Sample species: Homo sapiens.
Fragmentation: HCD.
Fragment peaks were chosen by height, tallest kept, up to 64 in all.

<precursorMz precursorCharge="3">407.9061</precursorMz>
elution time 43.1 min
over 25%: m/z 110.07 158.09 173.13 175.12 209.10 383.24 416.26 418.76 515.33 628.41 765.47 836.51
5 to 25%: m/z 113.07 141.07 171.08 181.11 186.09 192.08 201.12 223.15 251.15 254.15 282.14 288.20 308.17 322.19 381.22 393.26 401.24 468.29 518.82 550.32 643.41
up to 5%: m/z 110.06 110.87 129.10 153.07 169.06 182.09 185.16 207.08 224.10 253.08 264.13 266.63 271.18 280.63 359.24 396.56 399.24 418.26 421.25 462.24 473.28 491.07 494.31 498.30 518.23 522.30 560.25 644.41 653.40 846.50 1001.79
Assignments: y1 175.12, y2 288.20, y3 359.24, y4 416.26, y5 515.33, y6 628.41, y7 765.47, y7^2 383.24, y8 836.51, y8^2 418.76, y9^2 468.29, y10^2 518.82, b2 186.09, y2-17 271.18, y4-17 399.24, y5-17 498.30, b2-17 169.06, a2 158.09, int. TV-28 173.13, int. AH-28 181.11, int. TV 201.12, int. AH 209.10, int. HL-28 223.15, int. HL 251.15, int. VAH 308.17, int. AHL 322.19, int. VAHL 421.25, H immonium 110.07
Sequence: NATVAHLVGALR
Confidence: 99%
Could also be: none
PTMs: none; Elemental formula: C53H92N18O15; Intensity explained: 79%; Bond coverage: 10 of 11; Protein: FAS-associated death domain protein (FADD, Q13158); Residues: 155-166; Species: Homo sapiens; Precursor neutral mass: 1220.696 Da